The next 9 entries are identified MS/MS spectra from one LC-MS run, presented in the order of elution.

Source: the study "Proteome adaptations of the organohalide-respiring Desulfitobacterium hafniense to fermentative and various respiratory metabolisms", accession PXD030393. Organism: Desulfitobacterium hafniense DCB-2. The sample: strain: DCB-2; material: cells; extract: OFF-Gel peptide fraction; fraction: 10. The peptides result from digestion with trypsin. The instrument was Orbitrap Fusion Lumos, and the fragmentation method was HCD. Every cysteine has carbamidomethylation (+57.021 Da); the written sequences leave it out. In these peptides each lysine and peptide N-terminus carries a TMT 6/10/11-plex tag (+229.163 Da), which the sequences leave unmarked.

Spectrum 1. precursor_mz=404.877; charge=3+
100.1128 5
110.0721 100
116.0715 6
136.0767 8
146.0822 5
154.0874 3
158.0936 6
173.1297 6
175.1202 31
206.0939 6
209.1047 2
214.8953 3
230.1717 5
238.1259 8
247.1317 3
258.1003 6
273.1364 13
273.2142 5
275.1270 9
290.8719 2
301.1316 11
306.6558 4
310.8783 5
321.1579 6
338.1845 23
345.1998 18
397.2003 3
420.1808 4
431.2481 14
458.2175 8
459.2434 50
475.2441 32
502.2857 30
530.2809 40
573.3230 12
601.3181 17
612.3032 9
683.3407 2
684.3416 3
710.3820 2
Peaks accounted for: 175.1202 [y1], 338.1845 [y2], 475.2441 [y3], 238.1259 [y3++], 612.3032 [y4], 306.6558 [y4++], 683.3407 [y5], 345.1998 [b1], 459.2434 [b2], 530.2809 [b3], 601.3181 [b4], 158.0936 [y1-NH3], 321.1579 [y2-NH3], 458.2175 [y3-NH3], 431.2481 [a2], 502.2857 [a3], 573.3230 [a4], 209.1047 [internal AH], 247.1317 [internal HH-CO], 273.1364 [internal HY-CO], 275.1270 [internal HH], 301.1316 [internal HY], 110.0721 [imm. H], 136.0767 [imm. Y], 230.1717 [whole tag]
Top candidate: DNAAHHYR
Estimated probability: 99%
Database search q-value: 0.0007
Species: Desulfitobacterium hafniense
Neutral mass: 1211.609 Da

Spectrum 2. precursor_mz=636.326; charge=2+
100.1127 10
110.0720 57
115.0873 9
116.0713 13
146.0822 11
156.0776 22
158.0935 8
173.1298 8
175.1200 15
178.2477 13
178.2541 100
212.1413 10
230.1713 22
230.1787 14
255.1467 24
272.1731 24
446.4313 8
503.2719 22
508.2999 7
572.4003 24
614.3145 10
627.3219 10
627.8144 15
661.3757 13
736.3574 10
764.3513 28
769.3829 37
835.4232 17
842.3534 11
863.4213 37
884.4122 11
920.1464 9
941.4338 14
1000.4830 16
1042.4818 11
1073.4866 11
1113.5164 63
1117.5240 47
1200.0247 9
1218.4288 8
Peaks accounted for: 175.1200 [y1], 272.1731 [y2], 508.2999 [y4], 769.3829 [y6], 884.4122 [y7], 941.4338 [y8], 503.2719 [b3], 764.3513 [b5], 863.4213 [b6], 1000.4830 [b7], 158.0935 [y1-NH3], 255.1467 [y2-NH3], 736.3574 [a5], 835.4232 [a6], 627.3219 [precursor-H2O++], 627.8144 [precursor-NH3++], 110.0720 [imm. H], 230.1713 [whole tag]
Top candidate: TGDCTVHPR
Estimated probability: 99%
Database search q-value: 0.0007
Species: Desulfitobacterium hafniense
Neutral mass: 1270.637 Da

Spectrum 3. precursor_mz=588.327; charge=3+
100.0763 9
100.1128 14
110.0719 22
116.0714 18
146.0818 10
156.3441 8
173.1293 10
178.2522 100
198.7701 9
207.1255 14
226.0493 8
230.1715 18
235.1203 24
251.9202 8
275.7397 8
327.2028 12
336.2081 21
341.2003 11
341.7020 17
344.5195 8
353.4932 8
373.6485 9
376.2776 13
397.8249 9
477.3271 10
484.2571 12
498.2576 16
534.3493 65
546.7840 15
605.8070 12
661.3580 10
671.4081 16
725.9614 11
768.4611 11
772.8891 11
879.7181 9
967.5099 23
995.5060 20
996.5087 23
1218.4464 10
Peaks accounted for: 376.2776 [y1], 477.3271 [y2], 534.3493 [y3], 671.4081 [y4], 336.2081 [y4++], 768.4611 [y5], 995.5060 [b6], 498.2576 [b6++], 546.7840 [b7++], 327.2028 [y4-H2O++], 967.5099 [y7-NH3], 484.2571 [y7-NH3++], 661.3580 [b3-NH3], 207.1255 [internal PH-CO], 235.1203 [internal PH], 110.0719 [imm. H], 230.1715 [whole tag], 996.5087 [b6 M+1]
Top candidate: RYETSEPHGTK
Estimated probability: 99%
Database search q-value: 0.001
Species: Desulfitobacterium hafniense
Neutral mass: 1761.959 Da

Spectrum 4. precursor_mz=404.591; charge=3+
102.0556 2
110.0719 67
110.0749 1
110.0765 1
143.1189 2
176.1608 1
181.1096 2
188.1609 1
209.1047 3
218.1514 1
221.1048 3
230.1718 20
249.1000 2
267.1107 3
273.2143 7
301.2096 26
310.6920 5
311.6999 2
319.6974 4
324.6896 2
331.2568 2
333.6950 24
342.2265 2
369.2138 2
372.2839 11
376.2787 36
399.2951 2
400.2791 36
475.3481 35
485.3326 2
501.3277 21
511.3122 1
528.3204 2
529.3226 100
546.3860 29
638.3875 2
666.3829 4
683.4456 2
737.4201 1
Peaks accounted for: 376.2787 [y1], 475.3481 [y2], 546.3860 [y3], 683.4456 [y4], 342.2265 [y4++], 301.2096 [b1], 400.2791 [b2], 529.3226 [b3], 666.3829 [b4], 333.6950 [b4++], 737.4201 [b5], 369.2138 [b5++], 511.3122 [b3-H2O], 324.6896 [b4-H2O++], 273.2143 [a1], 372.2839 [a2], 501.3277 [a3], 638.3875 [a4], 181.1096 [internal HA-CO], 209.1047 [internal HA], 249.1000 [internal EH-H2O], 267.1107 [internal EH], 102.0556 [imm. E], 110.0719 [imm. H], 230.1718 [whole tag]
Top candidate: AVEHAVK
Estimated probability: 99%
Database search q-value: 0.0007
Species: Desulfitobacterium hafniense
Neutral mass: 1210.751 Da

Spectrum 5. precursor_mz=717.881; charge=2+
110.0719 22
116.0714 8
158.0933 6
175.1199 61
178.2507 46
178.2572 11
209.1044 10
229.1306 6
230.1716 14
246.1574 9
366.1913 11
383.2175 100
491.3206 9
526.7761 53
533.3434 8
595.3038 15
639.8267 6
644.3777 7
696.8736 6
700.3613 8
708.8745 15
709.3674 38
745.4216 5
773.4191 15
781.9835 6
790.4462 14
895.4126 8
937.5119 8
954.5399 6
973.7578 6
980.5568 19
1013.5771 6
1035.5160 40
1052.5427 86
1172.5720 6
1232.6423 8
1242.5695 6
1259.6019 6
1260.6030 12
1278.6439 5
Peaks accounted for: 175.1199 [y1], 246.1574 [y2], 383.2175 [y3], 533.3434 [b2], 790.4462 [b4], 937.5119 [b5], 1052.5427 [b6], 526.7761 [b6++], 595.3038 [b7++], 158.0933 [y1-NH3], 229.1306 [y2-NH3], 366.1913 [y3-NH3], 644.3777 [b3-NH3], 773.4191 [b4-NH3], 1035.5160 [b6-NH3], 1172.5720 [b7-NH3], 708.8745 [precursor-H2O++], 709.3674 [precursor-NH3++], 209.1044 [internal HA], 110.0719 [imm. H], 230.1716 [whole tag]
Top candidate: FRQEFDHAR
Estimated probability: 99%
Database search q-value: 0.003
Species: Desulfitobacterium hafniense
Neutral mass: 1433.747 Da

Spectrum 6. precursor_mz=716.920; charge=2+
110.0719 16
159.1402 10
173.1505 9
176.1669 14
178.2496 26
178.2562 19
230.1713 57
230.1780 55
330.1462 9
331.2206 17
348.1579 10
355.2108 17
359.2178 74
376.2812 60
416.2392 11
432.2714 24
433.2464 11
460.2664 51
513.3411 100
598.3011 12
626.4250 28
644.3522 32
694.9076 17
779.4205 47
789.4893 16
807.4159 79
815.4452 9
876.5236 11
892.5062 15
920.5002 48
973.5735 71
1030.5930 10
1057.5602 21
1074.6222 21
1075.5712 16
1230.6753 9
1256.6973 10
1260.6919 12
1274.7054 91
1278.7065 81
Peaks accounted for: 376.2812 [y1], 513.3411 [y2], 626.4250 [y3], 789.4893 [y4], 876.5236 [y5], 973.5735 [y6], 1074.6222 [y7], 359.2178 [b1], 460.2664 [b2], 644.3522 [b4], 807.4159 [b5], 920.5002 [b6], 1057.5602 [b7], 331.2206 [a1], 432.2714 [a2], 779.4205 [a5], 892.5062 [a6], 330.1462 [internal PSY-H2O], 348.1579 [internal PSY], 598.3011 [internal PSYIH], 110.0719 [imm. H], 230.1713 [whole tag]
Top candidate: ETPSYIHK
Estimated probability: 99%
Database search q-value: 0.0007
Species: Desulfitobacterium hafniense
Neutral mass: 1431.825 Da

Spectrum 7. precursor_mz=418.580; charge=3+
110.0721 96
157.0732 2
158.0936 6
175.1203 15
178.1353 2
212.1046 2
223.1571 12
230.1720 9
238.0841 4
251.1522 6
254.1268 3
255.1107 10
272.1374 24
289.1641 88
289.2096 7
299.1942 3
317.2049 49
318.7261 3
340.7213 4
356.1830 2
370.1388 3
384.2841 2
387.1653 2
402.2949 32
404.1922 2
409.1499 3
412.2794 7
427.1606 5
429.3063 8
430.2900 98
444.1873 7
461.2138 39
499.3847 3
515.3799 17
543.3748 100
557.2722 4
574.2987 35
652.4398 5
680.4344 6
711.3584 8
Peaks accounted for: 175.1203 [y1], 289.1641 [y2], 404.1922 [y3], 461.2138 [y4], 574.2987 [y5], 711.3584 [y6], 356.1830 [y6++], 317.2049 [b1], 430.2900 [b2], 543.3748 [b3], 680.4344 [b4], 340.7213 [b4++], 158.0936 [y1-NH3], 272.1374 [y2-NH3], 387.1653 [y3-NH3], 444.1873 [y4-NH3], 557.2722 [y5-NH3], 412.2794 [b2-H2O], 289.2096 [a1], 402.2949 [a2], 515.3799 [a3], 652.4398 [a4], 223.1571 [internal LH-CO], 251.1522 [internal LH], 110.0721 [imm. H], 230.1720 [whole tag]
Top candidate: SILHIGDNR
Estimated probability: 99%
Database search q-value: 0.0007
Species: Desulfitobacterium hafniense
Neutral mass: 1252.718 Da

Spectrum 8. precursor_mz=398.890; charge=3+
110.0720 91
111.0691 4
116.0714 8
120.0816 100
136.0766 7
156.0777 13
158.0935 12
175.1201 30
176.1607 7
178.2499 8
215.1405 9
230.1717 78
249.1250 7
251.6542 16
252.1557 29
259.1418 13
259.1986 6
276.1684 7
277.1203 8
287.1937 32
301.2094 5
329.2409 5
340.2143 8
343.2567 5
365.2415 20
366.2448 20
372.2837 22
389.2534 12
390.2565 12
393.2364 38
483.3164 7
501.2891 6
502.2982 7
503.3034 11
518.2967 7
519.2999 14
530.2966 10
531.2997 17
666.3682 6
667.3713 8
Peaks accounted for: 175.1201 [y1], 276.1684 [y2], 389.2534 [y3], 518.2967 [y4], 393.2364 [b1], 530.2966 [b2], 158.0935 [y1-NH3], 259.1418 [y2-NH3], 365.2415 [a1], 502.2982 [a2], 215.1405 [internal LT], 249.1250 [internal FE-CO], 277.1203 [internal FE], 110.0720 [imm. H], 120.0816 [imm. F], 136.0766 [imm. Y], 230.1717 [whole tag]
Top candidate: YHFELTR
Estimated probability: 99%
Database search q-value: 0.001
Species: Desulfitobacterium hafniense
Neutral mass: 1193.648 Da

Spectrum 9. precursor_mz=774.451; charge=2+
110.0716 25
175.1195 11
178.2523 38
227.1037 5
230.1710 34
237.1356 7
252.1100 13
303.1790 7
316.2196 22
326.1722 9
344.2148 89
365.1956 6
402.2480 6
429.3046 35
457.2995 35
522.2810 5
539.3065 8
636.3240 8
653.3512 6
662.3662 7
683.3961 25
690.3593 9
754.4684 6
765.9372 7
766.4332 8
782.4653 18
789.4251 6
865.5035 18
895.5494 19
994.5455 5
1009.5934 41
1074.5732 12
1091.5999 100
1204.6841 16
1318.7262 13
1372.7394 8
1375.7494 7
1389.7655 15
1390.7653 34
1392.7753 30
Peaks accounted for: 175.1195 [y1], 303.1790 [y2], 402.2480 [y3], 539.3065 [y4], 653.3512 [y5], 766.4332 [y6], 865.5035 [y7], 994.5455 [y8], 1091.5999 [y9], 1204.6841 [y10], 344.2148 [b1], 457.2995 [b2], 683.3961 [b4], 782.4653 [b5], 895.5494 [b6], 1009.5934 [b7], 522.2810 [y4-NH3], 636.3240 [y5-NH3], 1074.5732 [y9-NH3], 316.2196 [a1], 429.3046 [a2], 754.4684 [a5], 765.9372 [precursor-NH3++], 227.1037 [internal PE], 237.1356 [internal HV], 252.1100 [internal NH], 326.1722 [internal PEV], 365.1956 [internal LNH], 690.3593 [internal PEVLNH], 110.0716 [imm. H], 230.1710 [whole tag]
Top candidate: NLPEVLNHVQR
Estimated probability: 99%
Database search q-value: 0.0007
Species: Desulfitobacterium hafniense
Neutral mass: 1546.887 Da